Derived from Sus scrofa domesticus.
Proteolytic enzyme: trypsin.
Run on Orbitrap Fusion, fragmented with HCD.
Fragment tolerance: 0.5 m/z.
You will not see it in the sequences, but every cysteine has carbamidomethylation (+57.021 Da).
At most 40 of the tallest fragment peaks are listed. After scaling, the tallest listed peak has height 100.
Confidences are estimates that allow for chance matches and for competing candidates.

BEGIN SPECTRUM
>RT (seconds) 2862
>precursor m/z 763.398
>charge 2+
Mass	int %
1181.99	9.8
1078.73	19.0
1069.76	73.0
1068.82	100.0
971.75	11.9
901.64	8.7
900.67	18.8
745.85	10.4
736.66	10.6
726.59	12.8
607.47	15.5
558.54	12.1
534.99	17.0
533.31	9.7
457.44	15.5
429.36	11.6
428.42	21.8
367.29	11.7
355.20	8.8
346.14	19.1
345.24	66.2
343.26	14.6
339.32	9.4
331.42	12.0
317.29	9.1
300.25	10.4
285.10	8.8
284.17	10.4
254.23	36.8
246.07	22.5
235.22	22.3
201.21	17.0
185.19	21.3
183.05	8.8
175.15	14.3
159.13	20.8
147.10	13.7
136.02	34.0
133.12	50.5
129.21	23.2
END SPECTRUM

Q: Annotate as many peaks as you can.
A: 129.21 [y1-H2O], 147.10 [y1], 159.13 [imm W], 185.19 [b2], 246.07 [y2], 317.29 [a3], 343.26 [y3], 345.24 [b3], 457.44 [y4], 534.99 [y9(2+)], 900.67 [y7], 901.64 [y7+i], 971.75 [y8], 1068.82 [y9], 1069.76 [y9+i]

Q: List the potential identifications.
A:
1. LACLPAWQENPVK | 0.99

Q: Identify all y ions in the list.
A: y1, y2, y3, y4, y7, y8 and y9.

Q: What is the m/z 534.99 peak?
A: You are looking at y9(2+) at m/z 534.99, which corresponds to the last 9 residues (PAWQENPVK), charge 2+.

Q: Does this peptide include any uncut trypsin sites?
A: None.

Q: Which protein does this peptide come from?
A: TRPM8 channel-associated factor 2 isoform X1 (LOC110257570, A0A287ABA9), residues 900 to 912 (other genes whose proteins hold it: 6).